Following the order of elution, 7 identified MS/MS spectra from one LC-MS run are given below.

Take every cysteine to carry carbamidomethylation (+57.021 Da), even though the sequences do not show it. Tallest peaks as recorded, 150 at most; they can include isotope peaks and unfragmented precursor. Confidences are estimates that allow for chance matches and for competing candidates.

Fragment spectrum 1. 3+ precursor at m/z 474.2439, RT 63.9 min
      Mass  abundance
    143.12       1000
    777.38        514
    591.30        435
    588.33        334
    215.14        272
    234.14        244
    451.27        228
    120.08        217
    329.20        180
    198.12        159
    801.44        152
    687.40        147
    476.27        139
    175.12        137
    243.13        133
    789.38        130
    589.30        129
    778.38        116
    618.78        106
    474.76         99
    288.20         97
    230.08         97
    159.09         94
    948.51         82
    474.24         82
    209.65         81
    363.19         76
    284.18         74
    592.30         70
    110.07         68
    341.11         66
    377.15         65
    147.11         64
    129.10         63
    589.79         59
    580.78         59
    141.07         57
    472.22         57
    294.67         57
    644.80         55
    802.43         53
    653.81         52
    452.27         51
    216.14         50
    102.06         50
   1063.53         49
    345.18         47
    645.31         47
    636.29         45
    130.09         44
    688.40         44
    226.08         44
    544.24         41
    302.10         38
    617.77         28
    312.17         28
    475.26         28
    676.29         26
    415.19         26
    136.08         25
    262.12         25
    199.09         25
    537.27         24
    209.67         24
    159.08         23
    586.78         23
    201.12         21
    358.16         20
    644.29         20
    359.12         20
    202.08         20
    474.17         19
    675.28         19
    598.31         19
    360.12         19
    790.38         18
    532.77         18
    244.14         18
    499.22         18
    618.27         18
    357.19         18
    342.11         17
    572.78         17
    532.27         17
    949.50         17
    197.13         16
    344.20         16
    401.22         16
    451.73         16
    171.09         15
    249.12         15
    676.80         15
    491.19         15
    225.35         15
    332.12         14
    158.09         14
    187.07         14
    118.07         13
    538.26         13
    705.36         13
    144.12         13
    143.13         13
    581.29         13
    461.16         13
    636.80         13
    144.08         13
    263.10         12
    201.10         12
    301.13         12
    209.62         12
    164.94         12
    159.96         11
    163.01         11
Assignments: 588.33 (y4), 215.14 (a2), 451.27 (y3), 120.08 (imm. F), 801.44 (y6), 687.40 (y5), 175.12 (y1), 243.13 (b2), 288.20 (y2), 948.51 (y7), 110.07 (imm. H), 341.11 (internal-END-H2O), 377.15 (internal-NDF), 580.78 (y9-NH3 2+), 294.67 (y4 2+), 644.80 (y10-H2O 2+), 653.81 (y10 2+), 452.27 (y3 M+1), 102.06 (imm. E), 1063.53 (y8), 645.31 (y10-H2O 2+ M+1), 688.40 (y5 M+1), 136.08 (imm. Y), 359.12 (internal-END), 532.77 (y8 2+ M+1), 244.14 (b2 M+1), 342.11 (internal-END-H2O M+1), 532.27 (y8 2+), 344.20 (y5 2+), 401.22 (y6 2+), 491.19 (internal-NDFN), 158.09 (y1-NH3)
Assignment: IENDFNVHYLR picked at isotope +1
Probability correct: 90%

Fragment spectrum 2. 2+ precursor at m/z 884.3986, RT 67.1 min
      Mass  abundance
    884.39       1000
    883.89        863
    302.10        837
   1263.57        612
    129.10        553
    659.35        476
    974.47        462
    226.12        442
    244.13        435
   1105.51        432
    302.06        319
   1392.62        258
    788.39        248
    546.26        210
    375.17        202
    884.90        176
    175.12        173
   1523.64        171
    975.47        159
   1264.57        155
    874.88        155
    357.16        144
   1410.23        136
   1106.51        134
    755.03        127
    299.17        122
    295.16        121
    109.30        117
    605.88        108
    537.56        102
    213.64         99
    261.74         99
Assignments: 884.39 (p 2+ M+1), 883.89 (p 2+), 1263.57 (y10), 659.35 (y5), 974.47 (y7), 226.12 (b2-H2O), 244.13 (b2), 1105.51 (y8), 1392.62 (y11), 788.39 (y6), 546.26 (y4), 375.17 (b3), 175.12 (y1), 1523.64 (y12), 975.47 (y7 M+1), 1264.57 (y10 M+1), 874.88 (p-H2O 2+), 357.16 (b3-H2O), 1106.51 (y8 M+1)
Assignment: DKMEGTMWELQQDR picked at isotope +1
Probability correct: 99%

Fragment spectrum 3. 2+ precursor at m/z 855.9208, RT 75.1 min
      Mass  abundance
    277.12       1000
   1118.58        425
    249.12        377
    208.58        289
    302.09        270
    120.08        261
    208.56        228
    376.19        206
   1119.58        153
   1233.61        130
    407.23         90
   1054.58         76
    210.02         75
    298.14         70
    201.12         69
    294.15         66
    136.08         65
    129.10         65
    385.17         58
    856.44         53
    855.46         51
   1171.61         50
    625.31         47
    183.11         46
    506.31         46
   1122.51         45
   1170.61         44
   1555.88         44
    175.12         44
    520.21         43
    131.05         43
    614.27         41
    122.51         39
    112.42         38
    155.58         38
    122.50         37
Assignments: 277.12 (b2), 1118.58 (y10), 249.12 (a2), 120.08 (imm. F), 376.19 (b3), 1119.58 (y10 M+1), 1233.61 (y11), 407.23 (y3), 1054.58 (y10-CH4SO), 201.12 (internal-VT), 294.15 (y2), 129.10 (y1-H2O), 385.17 (internal-TDPA), 183.11 (internal-VT-H2O), 506.31 (y4)
Assignment: FEVTDPASEEVVLM(+15.99)K picked at isotope +1
Probability correct: 99%

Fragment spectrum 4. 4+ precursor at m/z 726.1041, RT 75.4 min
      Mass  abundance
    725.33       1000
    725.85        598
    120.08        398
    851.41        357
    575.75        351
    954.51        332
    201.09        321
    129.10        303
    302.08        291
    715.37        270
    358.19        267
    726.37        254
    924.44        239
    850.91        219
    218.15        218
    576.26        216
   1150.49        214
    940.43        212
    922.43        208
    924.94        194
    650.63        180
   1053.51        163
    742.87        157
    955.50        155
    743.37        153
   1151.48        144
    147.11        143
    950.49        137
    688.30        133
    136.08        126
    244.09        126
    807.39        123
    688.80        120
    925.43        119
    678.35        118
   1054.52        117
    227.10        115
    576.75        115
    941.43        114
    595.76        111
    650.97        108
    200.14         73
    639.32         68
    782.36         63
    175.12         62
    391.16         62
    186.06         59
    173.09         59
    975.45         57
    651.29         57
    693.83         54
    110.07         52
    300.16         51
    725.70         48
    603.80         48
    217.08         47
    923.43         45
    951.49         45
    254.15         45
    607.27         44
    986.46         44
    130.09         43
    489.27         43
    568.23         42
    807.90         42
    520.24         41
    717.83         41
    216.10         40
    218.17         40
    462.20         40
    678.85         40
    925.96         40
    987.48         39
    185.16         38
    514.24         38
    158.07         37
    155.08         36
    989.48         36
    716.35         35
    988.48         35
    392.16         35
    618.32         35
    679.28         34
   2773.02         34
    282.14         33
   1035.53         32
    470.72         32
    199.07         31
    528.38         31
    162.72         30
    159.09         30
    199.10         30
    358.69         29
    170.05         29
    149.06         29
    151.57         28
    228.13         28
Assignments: 725.85 (p 4+), 120.08 (imm. F), 851.41 (y16 2+ M+1), 954.51 (y9), 715.37 (y6), 358.19 (y6 2+), 924.44 (y17 2+), 850.91 (y16 2+), 940.43 (b9), 922.43 (b9-H2O), 924.94 (y17 2+ M+1), 1053.51 (b10), 742.87 (y14 2+), 955.50 (y9 M+1), 743.37 (y14 2+ M+1), 807.39 (y15 2+), 678.35 (y13 2+), 941.43 (b9 M+1), 782.36 (b7), 175.12 (y1), 110.07 (imm. H), 923.43 (b9-H2O M+1), 489.27 (y4), 568.23 (b5), 807.90 (y15 2+ M+1), 678.85 (y13 2+ M+1), 618.32 (y5), 470.72 (b9 2+), 358.69 (y6 2+ M+1)
Assignment: ETAHETISAIFSEEN(+0.98)GTKPAAPESINR picked at isotope +1
Probability correct: 90%

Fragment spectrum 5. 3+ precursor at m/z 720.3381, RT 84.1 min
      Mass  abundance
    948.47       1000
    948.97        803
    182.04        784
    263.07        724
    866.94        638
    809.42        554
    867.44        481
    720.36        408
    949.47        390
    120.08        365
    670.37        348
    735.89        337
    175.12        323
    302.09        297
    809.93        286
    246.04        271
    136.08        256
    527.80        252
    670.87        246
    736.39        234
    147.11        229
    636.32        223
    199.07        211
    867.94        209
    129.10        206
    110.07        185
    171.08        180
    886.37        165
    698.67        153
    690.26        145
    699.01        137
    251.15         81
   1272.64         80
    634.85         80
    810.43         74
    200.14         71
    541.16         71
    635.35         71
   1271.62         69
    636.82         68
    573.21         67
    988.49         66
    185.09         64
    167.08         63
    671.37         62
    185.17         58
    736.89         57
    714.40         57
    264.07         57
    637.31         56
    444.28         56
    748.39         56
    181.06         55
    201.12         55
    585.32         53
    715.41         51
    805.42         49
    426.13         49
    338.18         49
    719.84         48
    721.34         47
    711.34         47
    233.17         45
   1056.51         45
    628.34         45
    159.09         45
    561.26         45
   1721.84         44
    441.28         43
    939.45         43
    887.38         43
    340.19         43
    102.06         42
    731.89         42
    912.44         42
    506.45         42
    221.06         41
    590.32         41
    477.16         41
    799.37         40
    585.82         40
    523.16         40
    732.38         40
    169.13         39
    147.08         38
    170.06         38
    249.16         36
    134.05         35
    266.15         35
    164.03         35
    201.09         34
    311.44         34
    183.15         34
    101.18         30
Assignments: 948.47 (y16 2+), 948.97 (y16 2+ M+1), 263.07 (b2), 866.94 (y15 2+), 809.42 (y14 2+), 867.44 (y15 2+ M+1), 949.47 (y16 2+ M+2), 120.08 (imm. F), 670.37 (y12 2+), 735.89 (y13 2+), 175.12 (y1), 809.93 (y14 2+ M+1), 136.08 (imm. Y), 527.80 (y9 2+), 670.87 (y12 2+ M+1), 736.39 (y13 2+ M+1), 199.07 (b2-CH4SO), 867.94 (y15 2+ M+2), 698.67 (p-CH4SO 3+), 699.01 (p-CH4SO 3+ M+1), 634.85 (y11 2+), 810.43 (y14 2+ M+2), 541.16 (b4), 635.35 (y11 2+ M+1), 185.09 (internal-PS), 167.08 (internal-PS-H2O), 671.37 (y12 2+ M+2), 736.89 (y13 2+ M+2), 714.40 (y6), 264.07 (b2 M+1), 585.32 (y10 2+), 715.41 (y6 M+1), 426.13 (b3), 939.45 (y16-H2O 2+)
Assignment: DM(+15.99)YDFMAVDRPSTPLIDR picked at isotope +1
Probability correct: 99%

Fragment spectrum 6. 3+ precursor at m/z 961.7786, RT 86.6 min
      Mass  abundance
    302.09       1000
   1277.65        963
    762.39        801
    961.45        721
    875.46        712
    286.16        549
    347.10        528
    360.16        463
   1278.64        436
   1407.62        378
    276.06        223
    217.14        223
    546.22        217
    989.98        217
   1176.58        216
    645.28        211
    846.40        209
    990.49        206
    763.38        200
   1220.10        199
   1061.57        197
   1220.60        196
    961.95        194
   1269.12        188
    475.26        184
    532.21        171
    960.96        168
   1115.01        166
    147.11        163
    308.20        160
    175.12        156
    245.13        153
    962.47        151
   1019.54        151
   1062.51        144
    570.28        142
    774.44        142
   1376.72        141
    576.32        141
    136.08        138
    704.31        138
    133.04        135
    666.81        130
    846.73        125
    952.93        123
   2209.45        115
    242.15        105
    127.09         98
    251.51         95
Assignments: 286.16 (y4-NH3 2+), 347.10 (b3), 276.06 (b2), 989.98 (y17 2+), 990.49 (y17 2+ M+1), 1220.10 (y21 2+), 1220.60 (y21 2+ M+1), 1115.01 (y19 2+), 308.20 (internal-PPI), 175.12 (y1), 1062.51 (y8), 136.08 (imm. Y), 133.04 (a1)
Assignment: CDAPPISYPDQYSLAAAQQAM(+15.99)HLYR picked at isotope +1
Probability correct: 90%

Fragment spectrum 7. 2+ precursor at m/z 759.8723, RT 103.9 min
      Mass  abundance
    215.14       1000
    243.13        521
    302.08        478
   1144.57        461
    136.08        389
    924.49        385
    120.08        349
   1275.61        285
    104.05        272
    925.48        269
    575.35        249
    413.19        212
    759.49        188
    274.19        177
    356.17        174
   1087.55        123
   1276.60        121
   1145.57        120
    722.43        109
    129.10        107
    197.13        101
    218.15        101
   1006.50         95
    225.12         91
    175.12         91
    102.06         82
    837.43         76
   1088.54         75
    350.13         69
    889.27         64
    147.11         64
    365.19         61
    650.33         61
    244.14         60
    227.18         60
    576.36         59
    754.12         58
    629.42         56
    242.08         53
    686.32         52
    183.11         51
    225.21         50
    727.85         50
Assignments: 215.14 (a2), 243.13 (b2), 1144.57 (y10), 136.08 (imm. Y), 924.49 (y8), 120.08 (imm. F), 1275.61 (y11), 104.05 (imm. M), 575.35 (y5), 413.19 (b4-H2O), 356.17 (b3-H2O), 1087.55 (y9), 1276.60 (y11 M+1), 1145.57 (y10 M+1), 722.43 (y6), 129.10 (y1-H2O), 218.15 (y2), 225.12 (b2-H2O), 102.06 (a1), 147.11 (y1), 244.14 (b2 M+1), 576.36 (y5 M+1)
Assignment: EIMGYSDFPFLAK picked at isotope +1
Probability correct: 99%

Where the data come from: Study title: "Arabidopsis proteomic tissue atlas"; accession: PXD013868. The sample was taken from Arabidopsis thaliana. Tissues homogenized, trypsin digested; full proteome fractionated by hydrophilic strong anion exchange (24 fractions), phosphopeptides IMAC-enriched and basic RP fractionated; native SEC (Superose 6, 80 fractions); DDA on Q Exactive HF. Sample conditions: strain: Columbia-0; genotype: wild type. Cleaved with trypsin. Fragmentation by HCD; spectra measured on Q Exactive HF.